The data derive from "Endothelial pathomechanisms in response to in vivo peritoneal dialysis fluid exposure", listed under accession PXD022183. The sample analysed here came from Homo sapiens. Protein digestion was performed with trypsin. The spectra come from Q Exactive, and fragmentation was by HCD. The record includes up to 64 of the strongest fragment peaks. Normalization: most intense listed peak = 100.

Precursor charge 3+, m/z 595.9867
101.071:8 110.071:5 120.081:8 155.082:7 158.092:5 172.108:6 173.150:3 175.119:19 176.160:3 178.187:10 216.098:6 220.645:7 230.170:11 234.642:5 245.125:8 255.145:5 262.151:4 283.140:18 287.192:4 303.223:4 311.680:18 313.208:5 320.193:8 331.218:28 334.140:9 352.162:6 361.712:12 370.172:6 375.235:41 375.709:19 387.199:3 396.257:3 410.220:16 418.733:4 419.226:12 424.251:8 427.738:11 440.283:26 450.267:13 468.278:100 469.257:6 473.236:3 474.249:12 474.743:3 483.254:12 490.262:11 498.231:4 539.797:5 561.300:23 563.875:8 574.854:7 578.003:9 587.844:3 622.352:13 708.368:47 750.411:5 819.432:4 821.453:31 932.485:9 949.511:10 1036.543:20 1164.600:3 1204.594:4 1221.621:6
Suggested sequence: (tmt)-THPGQSQLFADLSR
Estimated confidence: 99%
Mods: a TMT 6/10/11-plex tag on the N-terminus; Theoretical neutral mass: 1784.9372 Da
Fragment ions:
  175.119 y1
  262.151 y2
  375.235 y3
  490.262 y4
  561.300 y5
  708.368 y6
  821.453 y7
  949.511 y8
  1036.543 y9
  1164.600 y10
  1221.621 y11
  331.218 b1
  468.278 b2
  234.642 b2^2+
  622.352 b4
  311.680 b4^2+
  750.411 b5
  375.709 b5^2+
  419.226 b6^2+
  483.254 b7^2+
  539.797 b8^2+
  158.092 y1-NH3
  245.125 y2-NH3
  473.236 y4-NH3
  932.485 y8-NH3
  1204.594 y11-NH3
  450.267 b2-H2O
  819.432 b6-H2O
  410.220 b6-H2O^2+
  474.249 b7-H2O^2+
  474.743 b7-NH3^2+
  303.223 a1
  440.283 a2
  155.082 PG internal
  216.098 QS internal
  283.140 PGQ internal
  334.140 FAD internal
  370.172 PGQS internal
  498.231 PGQSQ internal
  101.071 imm. Q
  110.071 imm. H
  120.081 imm. F
  230.170 tag ion